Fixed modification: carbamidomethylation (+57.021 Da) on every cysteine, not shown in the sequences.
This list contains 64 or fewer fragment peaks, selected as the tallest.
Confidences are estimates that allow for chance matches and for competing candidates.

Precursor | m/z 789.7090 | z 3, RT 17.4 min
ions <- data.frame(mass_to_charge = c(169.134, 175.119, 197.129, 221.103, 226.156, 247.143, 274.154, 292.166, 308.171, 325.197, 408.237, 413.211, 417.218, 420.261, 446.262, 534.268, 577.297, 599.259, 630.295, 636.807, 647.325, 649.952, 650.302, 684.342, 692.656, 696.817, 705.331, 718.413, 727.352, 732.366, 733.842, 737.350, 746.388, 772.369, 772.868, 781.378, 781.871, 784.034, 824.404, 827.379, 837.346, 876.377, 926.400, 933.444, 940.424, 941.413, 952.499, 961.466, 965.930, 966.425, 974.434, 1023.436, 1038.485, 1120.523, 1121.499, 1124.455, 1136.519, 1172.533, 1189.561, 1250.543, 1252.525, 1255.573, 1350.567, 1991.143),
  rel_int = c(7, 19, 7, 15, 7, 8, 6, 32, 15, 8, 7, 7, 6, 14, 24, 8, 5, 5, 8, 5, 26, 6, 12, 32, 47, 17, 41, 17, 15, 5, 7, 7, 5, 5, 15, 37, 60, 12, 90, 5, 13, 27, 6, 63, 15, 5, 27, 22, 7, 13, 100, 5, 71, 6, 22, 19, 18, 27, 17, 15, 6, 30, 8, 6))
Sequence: KYKPVCNQVECHPYFNQR 99%
Mods: only the fixed ones
Calculated mass: 2366.1048 Da
Mass error: +0.1 ppm
Bond coverage: 10 of 17
Stretches of unproven order: K1-Y2, P4-V5, C6-V9, Y14-F15, N16-Q17
Fragment matches:
175.119 y1
274.154 b2-H2O
292.166 b2
417.218 y3
420.261 b3
599.259 PVCNQ internal
692.656 y16+++
727.352 y5
772.369 b12++
784.034 precursor-NH3+++
824.404 y6
876.377 y13++
961.466 y7
965.930 y15-NH3++
966.425 y15-NH3++ isotope
974.434 y15++
1038.485 y16++
1121.499 y8
1250.543 y9

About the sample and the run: Organism(s): Homo sapiens. Sample details: run type: fraction series; strain: MHCC97H; material: cells; health: hepatocellular carcinoma; method: Q Exactive, data-dependent LC-MS/MS; fraction: fraction 7. Frag. method: HCD.